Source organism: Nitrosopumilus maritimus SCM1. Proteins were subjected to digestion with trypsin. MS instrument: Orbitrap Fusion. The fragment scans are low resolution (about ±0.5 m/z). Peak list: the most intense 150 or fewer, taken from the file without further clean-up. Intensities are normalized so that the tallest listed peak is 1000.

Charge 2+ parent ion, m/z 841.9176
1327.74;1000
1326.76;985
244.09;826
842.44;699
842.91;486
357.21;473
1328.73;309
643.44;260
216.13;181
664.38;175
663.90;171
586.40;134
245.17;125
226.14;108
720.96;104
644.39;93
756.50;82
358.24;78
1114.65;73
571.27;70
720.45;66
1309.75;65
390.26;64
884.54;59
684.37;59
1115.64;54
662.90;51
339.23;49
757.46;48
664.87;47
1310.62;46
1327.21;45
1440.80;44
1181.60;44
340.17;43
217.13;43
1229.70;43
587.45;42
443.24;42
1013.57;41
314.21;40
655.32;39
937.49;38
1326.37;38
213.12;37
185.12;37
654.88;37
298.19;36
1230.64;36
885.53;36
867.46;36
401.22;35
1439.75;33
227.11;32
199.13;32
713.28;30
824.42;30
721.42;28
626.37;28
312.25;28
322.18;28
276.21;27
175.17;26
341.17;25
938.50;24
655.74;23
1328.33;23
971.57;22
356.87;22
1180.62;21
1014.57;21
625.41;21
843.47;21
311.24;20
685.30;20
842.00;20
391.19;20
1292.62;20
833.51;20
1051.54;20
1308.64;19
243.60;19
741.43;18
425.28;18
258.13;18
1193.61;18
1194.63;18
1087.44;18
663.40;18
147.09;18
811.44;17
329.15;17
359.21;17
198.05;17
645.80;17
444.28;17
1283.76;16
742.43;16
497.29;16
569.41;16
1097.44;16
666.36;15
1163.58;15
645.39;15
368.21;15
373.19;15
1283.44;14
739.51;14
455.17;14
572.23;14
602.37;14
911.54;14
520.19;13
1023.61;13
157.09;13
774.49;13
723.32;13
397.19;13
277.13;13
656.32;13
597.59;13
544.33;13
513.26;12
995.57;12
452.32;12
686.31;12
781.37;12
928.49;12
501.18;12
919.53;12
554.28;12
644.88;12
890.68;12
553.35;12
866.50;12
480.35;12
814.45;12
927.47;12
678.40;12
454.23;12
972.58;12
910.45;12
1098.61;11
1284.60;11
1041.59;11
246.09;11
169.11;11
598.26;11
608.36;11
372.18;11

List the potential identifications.
  NEIPDTEQLGPVNEK (0.99)

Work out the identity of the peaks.
216.13 (a2+), 226.14 (b2-H2O+), 244.09 (b2+), 276.21 (y2+), 339.23 (b3-H2O+), 357.21 (b3+), 358.24 (b3+ iso1), 390.26 (y3+), 391.19 (y3+ iso1), 586.40 (y5+), 587.45 (y5+ iso1), 625.41 (y6-H2O+), 626.37 (y6-NH3+), 643.44 (y6+), 644.39 (y6+ iso1), 663.90 (y12++), 720.45 (y13++), 756.50 (y7+), 757.46 (y7+ iso1), 867.46 (y8-NH3+), 884.54 (y8+), 885.53 (y8+ iso1), 1013.57 (y9+), 1014.57 (y9+ iso1), 1114.65 (y10+), 1115.64 (y10+ iso1), 1229.70 (y11+), 1230.64 (y11+ iso1), 1309.75 (y12-NH3+), 1310.62 (y12-NH3+ iso1), 1326.76 (y12+), 1439.75 (y13+)

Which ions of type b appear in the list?
b2 and b3.